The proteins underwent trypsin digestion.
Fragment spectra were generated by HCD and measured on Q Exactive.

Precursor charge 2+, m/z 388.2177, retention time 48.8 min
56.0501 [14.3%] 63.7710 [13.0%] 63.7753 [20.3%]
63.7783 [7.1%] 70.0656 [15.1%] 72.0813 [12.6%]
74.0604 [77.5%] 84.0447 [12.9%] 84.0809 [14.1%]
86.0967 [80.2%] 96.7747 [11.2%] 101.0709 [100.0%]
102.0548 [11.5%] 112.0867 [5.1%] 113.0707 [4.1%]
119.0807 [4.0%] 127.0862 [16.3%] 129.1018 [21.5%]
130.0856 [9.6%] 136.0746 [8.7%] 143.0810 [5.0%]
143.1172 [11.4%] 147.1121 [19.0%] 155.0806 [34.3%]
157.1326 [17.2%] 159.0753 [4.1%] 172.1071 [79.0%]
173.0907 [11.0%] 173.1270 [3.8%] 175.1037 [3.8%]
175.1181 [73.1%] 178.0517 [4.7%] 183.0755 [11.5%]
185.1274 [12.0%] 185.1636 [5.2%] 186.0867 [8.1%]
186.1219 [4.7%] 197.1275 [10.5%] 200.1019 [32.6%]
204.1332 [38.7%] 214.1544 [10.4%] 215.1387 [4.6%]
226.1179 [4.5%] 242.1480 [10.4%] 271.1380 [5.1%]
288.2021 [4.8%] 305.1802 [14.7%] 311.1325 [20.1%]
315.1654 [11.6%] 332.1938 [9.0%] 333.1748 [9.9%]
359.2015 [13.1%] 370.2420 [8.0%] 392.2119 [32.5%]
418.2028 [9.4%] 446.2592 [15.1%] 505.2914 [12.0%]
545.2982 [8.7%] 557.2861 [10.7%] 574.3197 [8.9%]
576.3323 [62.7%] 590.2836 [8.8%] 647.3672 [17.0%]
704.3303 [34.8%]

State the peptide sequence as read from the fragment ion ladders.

Neutral mass 774.421 Da (precursor m/z 388.2177, 2+).

Beginning at water plus a proton (19.018), read the y ions from the C-terminus:
y1 147.1121: +128.0943 = K
y2 204.1332: +57.0211 = G
y3 305.1802: +101.0470 = T
y4 392.2119: +87.0317 = S
y5 505.2914: +113.0795 = L/I
y6 576.3323: +71.0409 = A
y7 647.3672: +71.0349 = A
Taking the last y ion from MH+ leaves 128.06 = A with the terminal +57.02

b series, N-terminal end first, starting from the mass of a proton (1.007):
b2 200.1019: +199.0946 = a gap, perhaps A + Q
b3 271.1380: +71.0361 = A

We match the spectrum to [+57.0215]-AAAISTGK, calculated mass 774.424 Da. Caveat: nothing in these steps tells L from I.

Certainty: 0.85
Peak annotations:
a1	101.0709
Imm-L/I	86.0967
a2	172.1071
Imm-T	74.0604
y6	576.3323
y2	204.1332
b2	200.1019
y4	392.2119
y1-H2O	129.1018
y1	147.1121
int(AI-CO)	157.1326
y7	647.3672
y3	305.1802
Imm-K-NH3	84.0809
y5	505.2914
int(AI)	185.1274
y1-NH3	130.0856
b3	271.1380
int(AA)	143.0810
y2-H2O	186.1219
int(TG)	159.0753